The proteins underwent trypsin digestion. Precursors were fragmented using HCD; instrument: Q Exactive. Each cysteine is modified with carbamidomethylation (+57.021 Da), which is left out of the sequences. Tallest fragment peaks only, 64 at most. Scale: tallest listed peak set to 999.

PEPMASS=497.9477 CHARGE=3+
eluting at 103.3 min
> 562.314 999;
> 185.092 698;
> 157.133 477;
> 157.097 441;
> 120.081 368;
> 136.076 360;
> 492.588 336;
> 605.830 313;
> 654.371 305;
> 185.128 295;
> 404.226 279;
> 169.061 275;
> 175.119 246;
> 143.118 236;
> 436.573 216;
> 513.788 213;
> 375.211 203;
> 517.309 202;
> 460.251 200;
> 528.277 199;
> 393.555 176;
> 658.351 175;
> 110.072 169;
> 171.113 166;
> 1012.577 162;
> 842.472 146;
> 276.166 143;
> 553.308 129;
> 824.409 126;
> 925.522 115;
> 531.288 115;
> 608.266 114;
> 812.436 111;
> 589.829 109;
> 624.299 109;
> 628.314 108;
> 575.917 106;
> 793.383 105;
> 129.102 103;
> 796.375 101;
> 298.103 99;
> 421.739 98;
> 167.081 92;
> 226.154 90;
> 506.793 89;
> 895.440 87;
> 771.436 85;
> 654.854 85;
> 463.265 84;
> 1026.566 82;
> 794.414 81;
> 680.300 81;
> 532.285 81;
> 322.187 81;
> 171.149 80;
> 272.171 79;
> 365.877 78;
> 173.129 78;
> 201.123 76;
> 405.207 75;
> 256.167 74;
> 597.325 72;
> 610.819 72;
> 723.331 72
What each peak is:
ion	m/z
y1 +R	175.119
y4 +GTA	404.226
y5 +I	517.309
y6 +H	654.371
y9 +GTL	925.522
y9++	463.265
y10 +T	1026.566
y10++	513.788
y11++ +P	562.314
y12++ +S	605.830
y13+++ +P	436.573
y14+++ +A	460.251
b2 +LA	185.128
y11-H2O++	553.308
a2	157.133
immonium H	110.072
Best candidate: LAPSPTGTLHIGTAR 99%
Modifications: none; Formula: C65H110N20O20; Calculated mass: 1490.8205 Da; Precursor error: +0.5 ppm; Precursor neutral mass: 1490.821 Da; Stretches of unproven order: G7-L9, G12-A14